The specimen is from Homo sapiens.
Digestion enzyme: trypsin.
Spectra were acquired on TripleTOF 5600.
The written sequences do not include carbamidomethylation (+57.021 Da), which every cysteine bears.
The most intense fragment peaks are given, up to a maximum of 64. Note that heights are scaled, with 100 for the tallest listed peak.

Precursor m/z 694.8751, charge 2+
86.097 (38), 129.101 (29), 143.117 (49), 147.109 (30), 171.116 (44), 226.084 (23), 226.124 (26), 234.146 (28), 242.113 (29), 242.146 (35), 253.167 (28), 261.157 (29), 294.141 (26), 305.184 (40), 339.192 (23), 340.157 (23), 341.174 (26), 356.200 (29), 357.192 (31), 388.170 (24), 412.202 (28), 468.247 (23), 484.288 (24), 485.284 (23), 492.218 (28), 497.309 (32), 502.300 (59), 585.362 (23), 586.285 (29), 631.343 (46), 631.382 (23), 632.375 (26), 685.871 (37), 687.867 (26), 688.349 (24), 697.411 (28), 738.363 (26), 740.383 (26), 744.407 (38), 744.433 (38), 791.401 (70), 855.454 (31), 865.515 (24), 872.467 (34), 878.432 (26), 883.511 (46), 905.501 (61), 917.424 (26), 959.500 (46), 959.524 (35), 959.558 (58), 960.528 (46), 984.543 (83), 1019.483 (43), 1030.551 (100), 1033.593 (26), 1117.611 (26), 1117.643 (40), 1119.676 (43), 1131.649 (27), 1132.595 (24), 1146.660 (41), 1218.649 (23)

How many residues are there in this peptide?
It contains 13 residues.

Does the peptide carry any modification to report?
Negative.

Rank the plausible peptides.
GLTSASQLEQLNK
Match confidence: 99%

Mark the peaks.
261.16: y2
502.30: y4
631.34: y5
744.43: y6
872.47: y7
959.52: y8
1030.55: y9
1117.61: y10
1218.65: y11
171.12: b2
484.29: y4-18
485.28: y4-17
855.45: y7-17
740.38: b8-18
143.12: a2
685.87: parent-18^2
86.10: immonium L/I